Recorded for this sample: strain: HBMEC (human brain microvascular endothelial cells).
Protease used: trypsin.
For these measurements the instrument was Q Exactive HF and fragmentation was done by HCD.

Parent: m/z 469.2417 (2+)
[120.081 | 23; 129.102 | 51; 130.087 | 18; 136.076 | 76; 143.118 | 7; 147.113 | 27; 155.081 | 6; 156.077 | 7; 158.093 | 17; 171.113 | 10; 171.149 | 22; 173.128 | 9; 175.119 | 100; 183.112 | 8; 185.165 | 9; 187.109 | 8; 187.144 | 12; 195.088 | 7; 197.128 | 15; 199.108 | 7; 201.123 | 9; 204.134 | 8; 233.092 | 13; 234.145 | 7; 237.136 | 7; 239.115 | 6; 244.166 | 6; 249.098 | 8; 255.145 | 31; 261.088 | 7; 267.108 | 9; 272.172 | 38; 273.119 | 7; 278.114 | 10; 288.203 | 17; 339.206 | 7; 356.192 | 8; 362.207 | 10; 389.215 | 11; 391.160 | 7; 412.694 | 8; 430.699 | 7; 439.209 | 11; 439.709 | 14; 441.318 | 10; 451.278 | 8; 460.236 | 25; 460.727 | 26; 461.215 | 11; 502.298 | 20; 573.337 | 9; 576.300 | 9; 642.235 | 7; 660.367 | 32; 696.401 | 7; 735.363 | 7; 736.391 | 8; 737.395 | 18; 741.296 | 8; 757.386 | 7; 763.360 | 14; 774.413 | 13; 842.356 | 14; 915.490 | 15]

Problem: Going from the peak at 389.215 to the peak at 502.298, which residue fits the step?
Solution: The step is 113.083; leucine or isoleucine (L/I) has residue mass 113.084 and matches it.

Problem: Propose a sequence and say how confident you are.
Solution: YNSALVDR [confident]

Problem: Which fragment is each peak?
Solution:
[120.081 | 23 [none]; 129.102 | 51 [none]; 130.087 | 18 [none]; 136.076 | 76 [Imm-Y]; 143.118 | 7 [none]; 147.113 | 27 [none]; 155.081 | 6 [none]; 156.077 | 7 [none]; 158.093 | 17 [y1-NH3]; 171.113 | 10 [none]; 171.149 | 22 [none]; 173.128 | 9 [none]; 175.119 | 100 [y1]; 183.112 | 8 [none]; 185.165 | 9 [none]; 187.109 | 8 [none]; 187.144 | 12 [none]; 195.088 | 7 [none]; 197.128 | 15 [none]; 199.108 | 7 [none]; 201.123 | 9 [none]; 204.134 | 8 [none]; 233.092 | 13 [none]; 234.145 | 7 [none]; 237.136 | 7 [none]; 239.115 | 6 [none]; 244.166 | 6 [none]; 249.098 | 8 [none]; 255.145 | 31 [none]; 261.088 | 7 [b2-NH3]; 267.108 | 9 [none]; 272.172 | 38 [none]; 273.119 | 7 [y2-NH3]; 278.114 | 10 [b2]; 288.203 | 17 [none]; 339.206 | 7 [none]; 356.192 | 8 [none]; 362.207 | 10 [none]; 389.215 | 11 [y3]; 391.160 | 7 [none]; 412.694 | 8 [none]; 430.699 | 7 [none]; 439.209 | 11 [none]; 439.709 | 14 [none]; 441.318 | 10 [none]; 451.278 | 8 [none]; 460.236 | 25 [parent-H2O²⁺]; 460.727 | 26 [parent-NH3²⁺]; 461.215 | 11 [none]; 502.298 | 20 [y4]; 573.337 | 9 [y5]; 576.300 | 9 [none]; 642.235 | 7 [none]; 660.367 | 32 [y6]; 696.401 | 7 [none]; 735.363 | 7 [a7]; 736.391 | 8 [none]; 737.395 | 18 [none]; 741.296 | 8 [none]; 757.386 | 7 [y7-NH3]; 763.360 | 14 [b7]; 774.413 | 13 [y7]; 842.356 | 14 [none]; 915.490 | 15 [none]]